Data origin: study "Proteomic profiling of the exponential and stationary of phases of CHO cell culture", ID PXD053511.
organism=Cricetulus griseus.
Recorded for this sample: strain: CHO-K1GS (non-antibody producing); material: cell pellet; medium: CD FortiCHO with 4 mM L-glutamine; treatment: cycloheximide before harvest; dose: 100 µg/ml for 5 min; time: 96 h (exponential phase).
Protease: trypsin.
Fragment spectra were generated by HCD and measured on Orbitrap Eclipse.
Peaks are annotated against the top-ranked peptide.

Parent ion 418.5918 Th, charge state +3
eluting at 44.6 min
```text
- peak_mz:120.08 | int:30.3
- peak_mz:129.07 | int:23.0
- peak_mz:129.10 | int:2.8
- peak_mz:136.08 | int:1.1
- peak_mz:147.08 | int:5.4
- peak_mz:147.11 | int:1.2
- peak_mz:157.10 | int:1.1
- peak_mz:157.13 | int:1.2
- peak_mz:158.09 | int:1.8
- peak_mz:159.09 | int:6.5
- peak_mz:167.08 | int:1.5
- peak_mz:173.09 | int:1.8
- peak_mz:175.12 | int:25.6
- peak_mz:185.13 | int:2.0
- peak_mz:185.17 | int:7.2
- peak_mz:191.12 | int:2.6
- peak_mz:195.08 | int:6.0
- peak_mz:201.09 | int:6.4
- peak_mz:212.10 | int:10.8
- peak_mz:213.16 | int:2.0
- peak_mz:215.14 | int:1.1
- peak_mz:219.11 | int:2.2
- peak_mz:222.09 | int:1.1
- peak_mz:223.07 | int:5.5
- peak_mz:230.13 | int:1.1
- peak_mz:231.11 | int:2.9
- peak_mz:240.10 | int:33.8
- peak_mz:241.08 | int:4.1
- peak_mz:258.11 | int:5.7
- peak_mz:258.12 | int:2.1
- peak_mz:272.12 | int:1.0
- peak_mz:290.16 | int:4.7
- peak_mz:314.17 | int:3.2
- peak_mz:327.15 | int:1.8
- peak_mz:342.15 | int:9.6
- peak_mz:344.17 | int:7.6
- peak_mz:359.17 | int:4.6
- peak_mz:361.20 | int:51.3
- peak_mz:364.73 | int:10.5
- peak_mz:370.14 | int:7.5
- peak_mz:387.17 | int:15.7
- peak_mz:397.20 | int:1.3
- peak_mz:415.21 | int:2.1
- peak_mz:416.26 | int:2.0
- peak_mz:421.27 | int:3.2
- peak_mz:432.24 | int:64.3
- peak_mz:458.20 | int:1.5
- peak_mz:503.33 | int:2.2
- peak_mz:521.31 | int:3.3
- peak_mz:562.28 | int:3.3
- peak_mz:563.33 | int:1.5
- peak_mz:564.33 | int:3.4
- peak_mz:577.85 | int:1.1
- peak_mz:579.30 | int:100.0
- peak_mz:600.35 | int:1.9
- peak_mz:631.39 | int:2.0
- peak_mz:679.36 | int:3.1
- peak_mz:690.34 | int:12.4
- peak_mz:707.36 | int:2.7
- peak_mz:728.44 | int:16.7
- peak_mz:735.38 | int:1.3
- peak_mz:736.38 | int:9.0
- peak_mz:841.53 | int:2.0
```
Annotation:
y1	147.11
y4	503.33
y5	631.39
y6	728.44
y6(2+)	364.73
y7	841.53
y7(2+)	421.27
y9(2+)	521.31
y10(2+)	577.85
b2	213.16
y1-H2O	129.10
a2	185.17
Possible identities:
1) VLAELPQSLRK (prob. 0.90)
Modified residues: none
Chemical formula: C56H100N16O16
Backbone bonds with an ion: 7 of 10
Taxon: Cricetulus griseus
Neutral mass: 1252.754 Da
Looks chimeric with: VGDFGLAR (2+), giving b2 157.10, y1 175.12, b3 272.12, y4 416.26, y5 563.33, y7 735.38